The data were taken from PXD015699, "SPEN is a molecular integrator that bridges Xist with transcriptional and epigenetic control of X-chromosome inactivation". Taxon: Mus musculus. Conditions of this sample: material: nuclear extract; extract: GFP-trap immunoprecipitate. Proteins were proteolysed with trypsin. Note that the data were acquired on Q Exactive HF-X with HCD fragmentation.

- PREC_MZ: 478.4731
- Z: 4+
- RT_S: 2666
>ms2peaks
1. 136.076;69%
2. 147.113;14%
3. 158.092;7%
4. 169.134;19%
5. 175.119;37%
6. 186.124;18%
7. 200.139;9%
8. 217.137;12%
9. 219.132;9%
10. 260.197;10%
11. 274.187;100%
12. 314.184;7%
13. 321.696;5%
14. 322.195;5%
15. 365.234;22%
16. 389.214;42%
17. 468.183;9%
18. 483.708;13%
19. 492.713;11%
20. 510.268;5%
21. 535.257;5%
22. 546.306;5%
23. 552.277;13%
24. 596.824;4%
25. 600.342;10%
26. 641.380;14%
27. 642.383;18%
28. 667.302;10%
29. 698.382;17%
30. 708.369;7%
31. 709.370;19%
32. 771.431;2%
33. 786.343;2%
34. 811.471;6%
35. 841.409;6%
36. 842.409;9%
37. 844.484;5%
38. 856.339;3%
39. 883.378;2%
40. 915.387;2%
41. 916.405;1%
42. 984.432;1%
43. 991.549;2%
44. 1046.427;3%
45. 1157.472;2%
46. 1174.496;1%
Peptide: GKQMEDGHTLFDYDVR
Posterior probability: 0.99
Other contenders: n/a
PTMs: none | Calculated mass: 1909.8629 Da | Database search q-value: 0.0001 | Protein match: E3 ubiquitin-protein ligase UHRF1 (Uhrf1, Q8VDF2) | Taxon: Mus musculus | Observed mass: 1909.863 Da
Peak annotations:
274.187,y2
136.076,imm Y
389.214,y3
175.119,y1
186.124,b2
552.277,y4
483.708,b9-H2O^2
492.713,b9^2
667.302,y5
314.184,b3
158.092,y1-NH3
535.257,y4-NH3
883.378,b8
984.432,b9